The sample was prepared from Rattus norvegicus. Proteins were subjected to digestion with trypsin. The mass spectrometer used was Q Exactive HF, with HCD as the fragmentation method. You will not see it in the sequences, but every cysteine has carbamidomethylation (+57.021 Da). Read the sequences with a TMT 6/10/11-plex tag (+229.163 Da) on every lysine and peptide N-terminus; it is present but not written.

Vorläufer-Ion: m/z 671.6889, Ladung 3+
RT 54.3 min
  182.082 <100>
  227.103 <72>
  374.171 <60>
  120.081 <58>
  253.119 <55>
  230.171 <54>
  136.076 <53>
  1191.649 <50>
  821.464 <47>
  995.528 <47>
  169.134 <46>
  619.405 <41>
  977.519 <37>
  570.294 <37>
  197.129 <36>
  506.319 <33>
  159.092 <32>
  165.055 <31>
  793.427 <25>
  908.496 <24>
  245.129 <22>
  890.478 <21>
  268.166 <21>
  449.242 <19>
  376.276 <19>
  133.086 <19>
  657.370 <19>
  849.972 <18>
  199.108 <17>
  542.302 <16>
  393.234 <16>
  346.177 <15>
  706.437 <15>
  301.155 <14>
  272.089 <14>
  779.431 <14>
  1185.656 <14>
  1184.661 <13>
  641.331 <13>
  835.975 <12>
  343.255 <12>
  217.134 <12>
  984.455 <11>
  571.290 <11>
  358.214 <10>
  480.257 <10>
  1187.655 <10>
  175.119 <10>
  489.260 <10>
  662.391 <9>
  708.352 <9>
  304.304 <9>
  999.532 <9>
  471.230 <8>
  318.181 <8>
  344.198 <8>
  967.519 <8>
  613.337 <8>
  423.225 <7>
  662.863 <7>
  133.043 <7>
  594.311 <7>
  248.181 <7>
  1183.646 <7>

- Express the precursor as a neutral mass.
  The value is 2012.045 Da, the product of (m/z − 1.00728) and 3.

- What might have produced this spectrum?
  YILSDSSPVPEFPVAY
Estimated confidence: 0.99

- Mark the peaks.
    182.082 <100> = y1
  227.103 <72> = internal PE
  374.171 <60> = internal PEF
  120.081 <58> = F immonium
  253.119 <55> = y2
  230.171 <54> = whole tag
  136.076 <53> = Y immonium
  1191.649 <50> = b9
  821.464 <47> = b5
  995.528 <47> = b7
  169.134 <46> = internal PV-CO
  619.405 <41> = b3
  977.519 <37> = b7-H2O
  570.294 <37> = internal PVPEF
  197.129 <36> = internal PV
  506.319 <33> = b2
  159.092 <32> = unknown
  165.055 <31> = unknown
  793.427 <25> = unknown
  908.496 <24> = b6
  245.129 <22> = internal FP
  890.478 <21> = b6-H2O
  268.166 <21> = internal PVA
  449.242 <19> = y4
  376.276 <19> = unknown
  133.086 <19> = unknown
  657.370 <19> = unknown
  849.972 <18> = unknown
  199.108 <17> = internal PE-CO
  542.302 <16> = unknown
  393.234 <16> = b1
  346.177 <15> = unknown
  706.437 <15> = b4
  301.155 <14> = unknown
  272.089 <14> = unknown
  779.431 <14> = unknown
  1185.656 <14> = unknown
  1184.661 <13> = unknown
  641.331 <13> = internal PEFPVA
  835.975 <12> = unknown
  343.255 <12> = unknown
  217.134 <12> = internal FP-CO
  984.455 <11> = unknown
  571.290 <11> = unknown
  358.214 <10> = unknown
  480.257 <10> = unknown
  1187.655 <10> = unknown
  175.119 <10> = unknown
  489.260 <10> = unknown
  662.391 <9> = unknown
  708.352 <9> = unknown
  304.304 <9> = unknown
  999.532 <9> = unknown
  471.230 <8> = unknown
  318.181 <8> = unknown
  344.198 <8> = internal FPV
  967.519 <8> = unknown
  613.337 <8> = unknown
  423.225 <7> = internal PVPE
  662.863 <7> = unknown
  133.043 <7> = unknown
  594.311 <7> = unknown
  248.181 <7> = unknown
  1183.646 <7> = unknown

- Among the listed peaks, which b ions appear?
  b1, b2, b3, b4, b5, b6, b7 and b9.

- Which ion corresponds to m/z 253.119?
  The identity of the m/z 253.119 peak is y2: the last 2 residues (AY), charge 1+.